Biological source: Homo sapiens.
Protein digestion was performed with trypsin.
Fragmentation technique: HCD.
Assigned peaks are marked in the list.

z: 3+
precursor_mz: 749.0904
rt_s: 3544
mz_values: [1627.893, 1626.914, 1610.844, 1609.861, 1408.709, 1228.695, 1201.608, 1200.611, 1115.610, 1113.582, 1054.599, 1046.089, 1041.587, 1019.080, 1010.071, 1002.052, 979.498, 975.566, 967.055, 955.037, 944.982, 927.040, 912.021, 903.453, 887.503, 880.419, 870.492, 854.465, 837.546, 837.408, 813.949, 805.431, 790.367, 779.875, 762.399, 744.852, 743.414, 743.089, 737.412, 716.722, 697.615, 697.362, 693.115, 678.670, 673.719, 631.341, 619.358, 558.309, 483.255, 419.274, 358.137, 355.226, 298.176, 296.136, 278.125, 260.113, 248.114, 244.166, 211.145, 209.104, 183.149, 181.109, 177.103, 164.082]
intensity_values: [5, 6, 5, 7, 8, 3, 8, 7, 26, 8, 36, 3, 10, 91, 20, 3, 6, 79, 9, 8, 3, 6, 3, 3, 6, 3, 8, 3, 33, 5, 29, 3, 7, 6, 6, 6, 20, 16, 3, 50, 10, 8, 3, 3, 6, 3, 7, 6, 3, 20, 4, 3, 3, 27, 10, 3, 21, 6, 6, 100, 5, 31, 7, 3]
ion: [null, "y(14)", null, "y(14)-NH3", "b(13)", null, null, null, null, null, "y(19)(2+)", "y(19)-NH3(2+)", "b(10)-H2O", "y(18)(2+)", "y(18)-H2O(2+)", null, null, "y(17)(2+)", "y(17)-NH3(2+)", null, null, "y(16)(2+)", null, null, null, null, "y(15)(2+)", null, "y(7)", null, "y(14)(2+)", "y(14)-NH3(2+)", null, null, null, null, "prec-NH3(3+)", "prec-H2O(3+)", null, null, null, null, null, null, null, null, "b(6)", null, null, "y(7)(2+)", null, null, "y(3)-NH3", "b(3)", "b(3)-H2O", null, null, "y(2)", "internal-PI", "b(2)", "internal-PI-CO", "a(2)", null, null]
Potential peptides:
- HASPILPITEFSDIPRRAPK | 0.90
PTMs: none
Elemental formula: C102H165N29O28
Calculated monoisotopic mass: 2244.2379 Da
Protein match: Lamina-associated polypeptide 2, isoforms beta/gamma (TMPO, P42167)
Order not shown by the fragments: P7-D13, I14-A18, P19-K20